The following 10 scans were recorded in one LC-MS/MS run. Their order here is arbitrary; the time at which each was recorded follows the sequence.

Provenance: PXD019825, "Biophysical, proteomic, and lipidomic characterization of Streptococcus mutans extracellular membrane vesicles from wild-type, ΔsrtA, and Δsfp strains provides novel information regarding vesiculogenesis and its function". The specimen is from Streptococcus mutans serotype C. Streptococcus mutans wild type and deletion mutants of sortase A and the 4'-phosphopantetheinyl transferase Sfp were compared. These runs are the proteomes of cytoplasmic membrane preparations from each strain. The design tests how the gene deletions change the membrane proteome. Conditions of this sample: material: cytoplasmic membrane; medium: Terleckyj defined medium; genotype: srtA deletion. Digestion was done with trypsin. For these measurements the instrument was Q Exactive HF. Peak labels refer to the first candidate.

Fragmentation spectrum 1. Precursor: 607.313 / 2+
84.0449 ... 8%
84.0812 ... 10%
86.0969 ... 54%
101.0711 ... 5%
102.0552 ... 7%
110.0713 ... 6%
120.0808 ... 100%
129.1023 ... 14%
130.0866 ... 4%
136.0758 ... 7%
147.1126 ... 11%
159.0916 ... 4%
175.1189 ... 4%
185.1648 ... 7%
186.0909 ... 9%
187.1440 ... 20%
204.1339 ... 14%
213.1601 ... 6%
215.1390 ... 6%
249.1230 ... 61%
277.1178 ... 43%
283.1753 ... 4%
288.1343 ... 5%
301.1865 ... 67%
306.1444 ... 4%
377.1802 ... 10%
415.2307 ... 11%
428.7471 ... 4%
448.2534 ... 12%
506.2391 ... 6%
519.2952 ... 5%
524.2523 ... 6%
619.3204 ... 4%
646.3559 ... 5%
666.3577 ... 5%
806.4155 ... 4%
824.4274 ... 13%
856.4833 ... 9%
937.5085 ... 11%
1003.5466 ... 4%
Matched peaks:
- 147.11: y1 +K
- 204.13: y2 +G
- 301.19: y3 +P
- 448.25: y4 +F
- 519.30: y5 +A
- 666.36: y6 +F
- 824.43: y8 +GT
- 937.51: y9 +I
- 277.12: b2 +FE
- 129.10: y1-H2O
- 130.09: y1-NH3
- 283.18: y3-H2O
- 806.42: y8-H2O
- 249.12: a2
- 288.13: int. GTF-H2O
- 306.14: int. GTF
- 377.18: int. GTFA
- 84.04: imm E-H2O
- 84.08: imm K-NH3
- 86.10: imm L/I
- 102.06: imm E
- 120.08: imm F
Possible sequences:
- FEIGTFAFPGK | high, 90%
RT (min): 94.2

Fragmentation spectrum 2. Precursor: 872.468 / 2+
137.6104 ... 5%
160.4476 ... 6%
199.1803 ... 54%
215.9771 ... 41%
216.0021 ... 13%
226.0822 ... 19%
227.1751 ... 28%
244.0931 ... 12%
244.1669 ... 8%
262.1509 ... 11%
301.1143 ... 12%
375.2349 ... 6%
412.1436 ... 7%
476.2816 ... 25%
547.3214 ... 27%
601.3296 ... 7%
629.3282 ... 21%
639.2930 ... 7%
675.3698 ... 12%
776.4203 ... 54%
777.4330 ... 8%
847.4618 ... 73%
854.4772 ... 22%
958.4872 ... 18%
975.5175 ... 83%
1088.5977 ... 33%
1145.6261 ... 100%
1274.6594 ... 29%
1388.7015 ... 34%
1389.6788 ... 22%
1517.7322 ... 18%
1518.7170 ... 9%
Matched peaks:
- 262.15: y2 +SR
- 375.23: y3 +I
- 476.28: y4 +T
- 547.32: y5 +A
- 675.37: y6 +Q
- 776.42: y7 +T
- 847.46: y8 +A
- 975.52: y9 +Q
- 1088.60: y10 +L
- 1145.63: y11 +G
- 1274.66: y12 +E
- 1388.70: y13 +N
- 1517.73: y14 +E
- 227.18: b2 +LL
- 958.49: y9-NH3
- 629.33: y12-NH3 2+
- 639.29: b6-NH3
- 199.18: a2
- 226.08: int. EN-H2O
- 244.09: int. EN
- 301.11: int. NEG
Possible sequences:
- LLENEGLQATQATISR | very high, 99%
RT (min): 59.8

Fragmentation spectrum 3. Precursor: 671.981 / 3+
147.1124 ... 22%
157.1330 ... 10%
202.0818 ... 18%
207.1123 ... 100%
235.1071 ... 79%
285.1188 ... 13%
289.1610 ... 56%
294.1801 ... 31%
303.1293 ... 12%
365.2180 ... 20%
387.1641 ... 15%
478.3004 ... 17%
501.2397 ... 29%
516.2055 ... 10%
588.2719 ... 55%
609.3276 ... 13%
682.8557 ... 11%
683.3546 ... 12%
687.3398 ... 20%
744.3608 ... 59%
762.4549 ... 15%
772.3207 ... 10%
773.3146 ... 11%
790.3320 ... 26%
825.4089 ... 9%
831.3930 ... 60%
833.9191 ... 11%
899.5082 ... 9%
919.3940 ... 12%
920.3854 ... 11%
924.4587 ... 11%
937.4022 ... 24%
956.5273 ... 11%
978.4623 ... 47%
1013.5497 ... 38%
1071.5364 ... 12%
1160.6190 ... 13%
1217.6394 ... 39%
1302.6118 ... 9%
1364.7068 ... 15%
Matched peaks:
- 289.16: y2 +NR
- 501.24: y4 +PD
- 588.27: y5 +S
- 687.34: y6 +V
- 744.36: y7 +G
- 831.39: y8 +S
- 978.46: y9 +F
- 790.33: b7
- 937.40: b8 +F
- 387.16: b3-NH3
- 516.21: b4-NH3
- 772.32: b7-H2O
- 773.31: b7-NH3
- 919.39: b8-H2O
Possible sequences:
- QQFEEAGFVFSGVSPDNR | very high, 99%
Another precursor seems to contribute: YAISNTFGFGGHNAVLAFK (3+, m/z 672.01): y1 147.11, b2 235.11, y2 294.18, y3 365.22, y4 478.30, y8 899.51, y9 956.53, y10 1013.55, y11 1160.62, y12 1217.64, y13 1364.71
RT (min): 86.9

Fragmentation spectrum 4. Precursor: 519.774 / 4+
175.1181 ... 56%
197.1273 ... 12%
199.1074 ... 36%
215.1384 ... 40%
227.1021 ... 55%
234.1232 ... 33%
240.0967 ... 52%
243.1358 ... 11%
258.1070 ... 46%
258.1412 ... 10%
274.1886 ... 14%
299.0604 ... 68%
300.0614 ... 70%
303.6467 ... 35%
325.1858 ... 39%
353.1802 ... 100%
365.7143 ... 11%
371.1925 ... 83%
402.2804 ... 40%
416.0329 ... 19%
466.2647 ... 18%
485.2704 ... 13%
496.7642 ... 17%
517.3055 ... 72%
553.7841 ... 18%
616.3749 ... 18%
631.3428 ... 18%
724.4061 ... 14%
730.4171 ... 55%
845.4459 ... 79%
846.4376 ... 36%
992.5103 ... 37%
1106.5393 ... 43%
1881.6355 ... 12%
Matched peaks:
- 175.12: y1 +R
- 274.19: y2 +V
- 402.28: y3 +K
- 517.31: y4 +D
- 616.37: y5 +V
- 730.42: y6 +N
- 365.71: y6 2+
- 845.45: y7 +D
- 992.51: y8 +F
- 496.76: y8 2+
- 1106.54: y9 +N
- 553.78: y9 2+
- 258.11: b2 +EQ
- 371.19: b3 +L
- 631.34: b5 +IF
- 240.10: b2-H2O
- 353.18: b3-H2O
- 466.26: b4-H2O
- 199.11: int. PE-CO
- 227.10: int. PE
Possible sequences:
- EQLIFPEINFDNVDKVR | very high, 99%
RT (min): 97.5

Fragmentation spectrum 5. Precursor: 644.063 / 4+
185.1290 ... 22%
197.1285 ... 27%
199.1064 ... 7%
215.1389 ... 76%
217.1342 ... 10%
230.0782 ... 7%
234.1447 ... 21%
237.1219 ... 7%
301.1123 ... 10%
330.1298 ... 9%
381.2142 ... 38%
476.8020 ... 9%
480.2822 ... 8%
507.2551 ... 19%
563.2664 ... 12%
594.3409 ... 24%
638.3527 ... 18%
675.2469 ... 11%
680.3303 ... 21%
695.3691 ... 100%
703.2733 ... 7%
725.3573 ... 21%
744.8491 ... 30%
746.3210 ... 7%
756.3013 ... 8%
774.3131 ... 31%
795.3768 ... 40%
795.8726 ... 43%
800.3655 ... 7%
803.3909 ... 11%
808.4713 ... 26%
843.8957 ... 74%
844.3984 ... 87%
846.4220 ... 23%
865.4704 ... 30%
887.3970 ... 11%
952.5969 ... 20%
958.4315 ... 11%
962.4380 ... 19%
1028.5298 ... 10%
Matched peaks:
- 234.14: y2 +SK
- 381.21: y3 +F
- 480.28: y4 +V
- 638.35: y6 +GT
- 695.37: y7 +G
- 808.47: y8 +L
- 865.47: y9 +G
- 1028.53: y10 +Y
- 703.27: b6
- 774.31: b7 +A
- 887.40: b8 +I
- 958.43: b9 +A
- 756.30: b7-H2O
- 746.32: a7
- 301.11: int. AND
- 330.13: int. EEA
Possible sequences:
- VDTEEEAIALANDSSYGLGGTVFSK | very high, 99%
RT (min): 111.2

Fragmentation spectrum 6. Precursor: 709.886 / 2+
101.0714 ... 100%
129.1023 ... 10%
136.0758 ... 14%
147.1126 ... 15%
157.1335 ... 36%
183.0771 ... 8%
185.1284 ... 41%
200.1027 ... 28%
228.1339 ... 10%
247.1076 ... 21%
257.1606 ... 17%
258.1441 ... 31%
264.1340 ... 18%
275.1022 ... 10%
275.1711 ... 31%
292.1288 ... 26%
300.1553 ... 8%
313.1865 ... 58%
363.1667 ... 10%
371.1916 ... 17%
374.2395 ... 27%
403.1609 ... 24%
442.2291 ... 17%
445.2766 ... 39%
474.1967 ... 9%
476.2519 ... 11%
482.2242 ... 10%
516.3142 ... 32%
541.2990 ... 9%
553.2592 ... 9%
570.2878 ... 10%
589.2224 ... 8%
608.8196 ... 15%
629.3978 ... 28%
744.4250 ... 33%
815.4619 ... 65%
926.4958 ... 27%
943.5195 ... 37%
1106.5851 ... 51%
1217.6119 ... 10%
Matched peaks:
- 147.11: y1 +K
- 275.17: y2 +Q
- 374.24: y3 +V
- 445.28: y4 +A
- 516.31: y5 +A
- 629.40: y6 +L
- 744.43: y7 +D
- 815.46: y8 +A
- 943.52: y9 +Q
- 1106.59: y10 +Y
- 185.13: b2 +LA
- 313.19: b3 +Q
- 476.25: b4 +Y
- 129.10: y1-H2O
- 257.16: y2-H2O
- 258.14: y2-NH3
- 926.50: y9-NH3
- 1217.61: y11-NH3
- 608.82: y11-H2O 2+
- 157.13: a2
- 200.10: int. AQ
- 228.13: int. VQ
- 264.13: int. QY-CO
- 292.13: int. QY
- 300.16: int. ADL
- 363.17: int. AQY
- 371.19: int. ADLA
- 101.07: imm Q
- 136.08: imm Y
Possible sequences:
- LAQYQADLAAVQK | very high, 99%
RT (min): 50.3

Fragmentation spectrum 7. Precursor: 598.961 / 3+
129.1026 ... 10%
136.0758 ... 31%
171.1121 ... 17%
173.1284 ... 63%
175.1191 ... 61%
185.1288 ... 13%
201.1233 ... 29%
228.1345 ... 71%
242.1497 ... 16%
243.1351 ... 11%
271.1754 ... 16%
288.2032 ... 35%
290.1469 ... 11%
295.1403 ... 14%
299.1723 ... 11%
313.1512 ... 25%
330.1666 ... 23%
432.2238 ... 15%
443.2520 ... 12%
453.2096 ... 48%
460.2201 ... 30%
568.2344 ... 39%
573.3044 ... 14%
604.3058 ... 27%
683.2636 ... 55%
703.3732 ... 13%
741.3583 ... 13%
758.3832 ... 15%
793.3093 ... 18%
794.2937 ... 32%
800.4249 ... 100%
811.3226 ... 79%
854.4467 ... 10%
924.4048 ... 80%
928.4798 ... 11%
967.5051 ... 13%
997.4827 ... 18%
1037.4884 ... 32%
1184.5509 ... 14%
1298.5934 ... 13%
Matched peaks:
- 175.12: y1 +R
- 290.15: y2 +D
- 453.21: y3 +Y
- 568.23: y4 +D
- 683.26: y5 +D
- 811.32: y6 +Q
- 924.40: y7 +I
- 1037.49: y8 +L
- 1184.55: y9 +F
- 1298.59: y10 +N
- 228.13: b3 +GGL
- 299.17: b4 +A
- 758.38: b8
- 793.31: y6-H2O
- 794.29: y6-NH3
- 741.36: b8-NH3
- 854.45: b9-NH3
- 271.18: a4
- 171.11: int. GL
- 185.13: int. LA
- 242.15: int. IQ
- 295.14: int. PTN-H2O
- 313.15: int. PTN
- 460.22: int. PTNF
- 573.30: int. PTNFL
- 136.08: imm Y
Possible sequences:
- GGLAPTNFLIQDDYDR | very high, 99%
Another precursor seems to contribute: SLEIIALQQPVSNDLR (3+, m/z 599.34): b2 201.12, y2 288.20, b3 330.17, b4 443.25, y5 604.31, y6 703.37, y7 800.42, y8 928.48
RT (min): 89.2

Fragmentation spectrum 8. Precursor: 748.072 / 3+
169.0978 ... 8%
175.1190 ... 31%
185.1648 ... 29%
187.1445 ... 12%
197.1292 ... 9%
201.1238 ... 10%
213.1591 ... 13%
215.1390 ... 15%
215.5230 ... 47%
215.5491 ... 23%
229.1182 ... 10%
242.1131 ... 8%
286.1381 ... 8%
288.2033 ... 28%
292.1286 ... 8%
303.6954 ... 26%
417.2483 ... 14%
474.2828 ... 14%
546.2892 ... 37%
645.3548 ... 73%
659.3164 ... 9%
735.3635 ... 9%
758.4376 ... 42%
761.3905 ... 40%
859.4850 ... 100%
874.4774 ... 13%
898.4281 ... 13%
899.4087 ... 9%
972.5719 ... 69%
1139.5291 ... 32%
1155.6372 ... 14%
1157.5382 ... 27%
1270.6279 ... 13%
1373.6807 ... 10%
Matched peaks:
- 175.12: y1 +R
- 288.20: y2 +L
- 417.25: y3 +E
- 546.29: y4 +E
- 645.35: y5 +V
- 758.44: y6 +L
- 859.49: y7 +T
- 972.57: y8 +L
- 735.36: b6
- 898.43: b7 +Y
- 1157.54: b10 +SAT
- 1270.63: b11 +L
- 1139.53: b10-H2O
- 185.16: int. LV-CO
- 187.14: int. TL-CO
- 197.13: int. TL-H2O
- 201.12: int. VE-CO
- 213.16: int. LV
- 215.14: int. TL
- 229.12: int. VE
- 292.13: int. YQ
Possible sequences:
- KTDVYQYSATLLTLVEELR | very high, 99%
Another precursor seems to contribute: IMREEFDKIGAVEMLAPALLTADLWR (4+, m/z 747.90): y3 474.28, b5 659.32, y6 761.39, y7 874.48
RT (min): 132.9

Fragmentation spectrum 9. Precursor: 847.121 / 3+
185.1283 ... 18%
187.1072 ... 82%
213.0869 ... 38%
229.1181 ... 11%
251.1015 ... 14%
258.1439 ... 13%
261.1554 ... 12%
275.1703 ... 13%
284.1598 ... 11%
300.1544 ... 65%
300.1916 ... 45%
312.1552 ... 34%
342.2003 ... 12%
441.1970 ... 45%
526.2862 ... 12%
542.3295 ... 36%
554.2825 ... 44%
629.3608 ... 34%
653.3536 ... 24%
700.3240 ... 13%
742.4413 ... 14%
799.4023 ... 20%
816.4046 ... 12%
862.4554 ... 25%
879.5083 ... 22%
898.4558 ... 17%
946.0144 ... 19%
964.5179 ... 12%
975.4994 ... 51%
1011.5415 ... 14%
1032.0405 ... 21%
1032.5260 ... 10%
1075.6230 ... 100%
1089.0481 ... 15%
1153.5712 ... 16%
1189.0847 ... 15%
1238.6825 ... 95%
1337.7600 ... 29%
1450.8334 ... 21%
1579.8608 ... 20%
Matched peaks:
- 275.17: y2 +QK
- 542.33: y5 +PAV
- 629.36: y6 +S
- 742.44: y7 +L
- 879.51: y8 +H
- 1075.62: y10 +PV
- 1238.68: y11 +Y
- 1337.76: y12 +V
- 1450.83: y13 +L
- 1579.86: y14 +E
- 946.01: y17 2+ +PDV
- 187.11: b2 +SV
- 300.19: b3 +L
- 258.14: y2-NH3
- 185.13: int. LA
- 213.09: int. PD
- 229.12: int. VE
- 300.15: int. LAD
- 312.16: int. PDV
- 342.20: int. VEL
- 441.20: int. PDVE
- 554.28: int. PDVEL
Possible sequences:
- SVLADYPDVELVYPVHLSPAVQK | very high, 99%
RT (min): 99.3

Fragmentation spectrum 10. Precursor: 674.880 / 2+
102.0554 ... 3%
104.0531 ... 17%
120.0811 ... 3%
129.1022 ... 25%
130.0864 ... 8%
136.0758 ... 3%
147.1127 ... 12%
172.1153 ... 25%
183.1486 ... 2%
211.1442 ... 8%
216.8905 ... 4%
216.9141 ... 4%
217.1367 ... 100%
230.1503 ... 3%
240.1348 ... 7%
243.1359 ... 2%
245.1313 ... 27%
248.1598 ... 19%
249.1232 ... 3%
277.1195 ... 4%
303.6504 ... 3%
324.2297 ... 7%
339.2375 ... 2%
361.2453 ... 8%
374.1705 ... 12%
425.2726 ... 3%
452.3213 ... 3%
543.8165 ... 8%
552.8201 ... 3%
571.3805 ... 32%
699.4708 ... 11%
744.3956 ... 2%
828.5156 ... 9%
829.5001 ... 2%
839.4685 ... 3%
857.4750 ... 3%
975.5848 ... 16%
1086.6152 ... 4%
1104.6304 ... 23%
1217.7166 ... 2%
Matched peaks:
- 147.11: y1 +K
- 248.16: y2 +T
- 361.25: y3 +I
- 571.38: y5 +PI
- 699.47: y6 +K
- 828.52: y7 +E
- 975.58: y8 +F
- 1104.63: y9 +E
- 552.82: y9 2+
- 1217.72: y10 +I
- 245.13: b2 +MI
- 374.17: b3 +E
- 129.10: y1-H2O
- 130.09: y1-NH3
- 230.15: y2-H2O
- 1086.62: y9-H2O
- 543.82: y9-H2O 2+
- 217.14: a2
- 183.15: int. PI-CO
- 211.14: int. PI
- 243.14: int. IE
- 249.12: int. EF-CO
- 277.12: int. EF
- 324.23: int. PII
- 339.24: int. KPI
- 425.27: int. PIIT
- 452.32: int. KPII
- 102.06: imm E
- 104.05: imm M
- 120.08: imm F
Possible sequences:
- MIEFEKPIITK | very high, 99%
RT (min): 52.5